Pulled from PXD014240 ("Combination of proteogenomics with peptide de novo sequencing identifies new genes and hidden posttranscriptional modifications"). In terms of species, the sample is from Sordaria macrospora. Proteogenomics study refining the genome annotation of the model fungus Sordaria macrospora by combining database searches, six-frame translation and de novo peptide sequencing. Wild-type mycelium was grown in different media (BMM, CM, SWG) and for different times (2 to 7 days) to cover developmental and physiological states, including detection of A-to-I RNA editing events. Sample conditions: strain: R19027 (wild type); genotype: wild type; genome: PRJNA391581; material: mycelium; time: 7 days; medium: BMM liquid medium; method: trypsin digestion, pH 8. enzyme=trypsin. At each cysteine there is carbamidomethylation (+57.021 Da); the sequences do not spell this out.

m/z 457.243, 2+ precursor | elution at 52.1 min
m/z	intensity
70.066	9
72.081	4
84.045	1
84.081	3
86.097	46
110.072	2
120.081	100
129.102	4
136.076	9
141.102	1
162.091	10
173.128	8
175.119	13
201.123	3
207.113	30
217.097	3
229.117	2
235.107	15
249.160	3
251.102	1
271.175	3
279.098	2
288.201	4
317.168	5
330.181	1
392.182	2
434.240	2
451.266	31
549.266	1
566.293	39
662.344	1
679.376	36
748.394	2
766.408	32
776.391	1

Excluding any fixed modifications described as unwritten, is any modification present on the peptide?
No, none to report.

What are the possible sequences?
FSIDYLR [very strong]

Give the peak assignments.
120.081 (imm F); 86.097 (imm L/I); 566.293 (y4); 679.376 (y5); 766.408 (y6); 451.266 (y3); 207.113 (a2); 235.107 (b2); 175.119 (y1); 136.076 (imm Y); 173.128 (int. SI-CO); 288.201 (y2); 271.175 (y2-NH3); 201.123 (int. SI); 217.097 (b2-H2O); 434.240 (y3-NH3); 392.182 (int. IDY); 279.098 (int. DY); 229.117 (int. ID); 748.394 (y6-H2O); 251.102 (int. DY-CO); 549.266 (y4-NH3); 662.344 (y5-NH3); 330.181 (b3-H2O)

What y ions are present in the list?
y1, y2, y3, y4, y5 and y6.